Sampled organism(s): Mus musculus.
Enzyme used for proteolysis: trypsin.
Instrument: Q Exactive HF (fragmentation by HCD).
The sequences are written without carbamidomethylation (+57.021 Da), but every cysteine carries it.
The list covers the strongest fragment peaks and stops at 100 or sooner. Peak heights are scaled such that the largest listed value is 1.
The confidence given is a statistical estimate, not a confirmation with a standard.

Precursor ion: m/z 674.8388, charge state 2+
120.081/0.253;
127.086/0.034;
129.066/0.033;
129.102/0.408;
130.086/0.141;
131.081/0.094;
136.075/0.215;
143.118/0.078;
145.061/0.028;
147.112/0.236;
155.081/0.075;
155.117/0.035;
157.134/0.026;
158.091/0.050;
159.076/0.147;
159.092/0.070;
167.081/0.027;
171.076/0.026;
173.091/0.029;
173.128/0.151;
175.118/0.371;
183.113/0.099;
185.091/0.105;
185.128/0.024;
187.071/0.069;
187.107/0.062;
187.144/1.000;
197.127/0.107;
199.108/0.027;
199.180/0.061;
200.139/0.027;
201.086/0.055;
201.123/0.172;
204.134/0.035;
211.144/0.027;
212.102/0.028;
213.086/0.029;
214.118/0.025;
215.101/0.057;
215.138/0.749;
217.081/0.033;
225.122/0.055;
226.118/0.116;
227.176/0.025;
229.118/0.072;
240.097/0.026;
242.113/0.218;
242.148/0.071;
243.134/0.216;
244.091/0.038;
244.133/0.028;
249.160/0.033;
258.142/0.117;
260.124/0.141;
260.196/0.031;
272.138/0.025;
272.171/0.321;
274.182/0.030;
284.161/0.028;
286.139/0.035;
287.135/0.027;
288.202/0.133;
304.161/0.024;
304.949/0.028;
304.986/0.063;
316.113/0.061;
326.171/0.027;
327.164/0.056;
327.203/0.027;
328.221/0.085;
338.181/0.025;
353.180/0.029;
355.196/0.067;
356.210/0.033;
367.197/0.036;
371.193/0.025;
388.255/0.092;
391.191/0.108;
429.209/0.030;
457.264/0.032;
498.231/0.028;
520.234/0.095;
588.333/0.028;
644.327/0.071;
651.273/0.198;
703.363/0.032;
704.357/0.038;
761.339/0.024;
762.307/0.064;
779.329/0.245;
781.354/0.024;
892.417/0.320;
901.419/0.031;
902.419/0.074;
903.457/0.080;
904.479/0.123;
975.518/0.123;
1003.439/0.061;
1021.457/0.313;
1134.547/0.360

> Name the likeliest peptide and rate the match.
TLLELQMESER 99%

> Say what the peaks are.
mz,ion
158.09,y(1)-NH3
175.12,y(1)
187.14,a(2)
197.13,b(2)-H2O
199.18,int. LL-CO
215.14,b(2)
217.08,int. ES
225.12,int. LE-H2O
227.18,int. LL
242.15,int. LQ
243.13,int. LE
287.14,y(2)-NH3
304.16,y(2)
328.22,b(3)
353.18,int. ELQ-H2O
371.19,int. ELQ
391.19,y(3)
457.26,b(4)
520.23,y(4)
651.27,y(5)
762.31,y(6)-NH3
779.33,y(6)
892.42,y(7)
1003.44,y(8)-H2O
1021.46,y(8)
1134.55,y(9)
Looks chimeric with: SATLASIDAELQK/2 at m/z 673.86, with y(1) 147.11, b(2) 159.08, b(3) 260.12, y(3) 388.26, y(5) 588.33, y(6) 703.36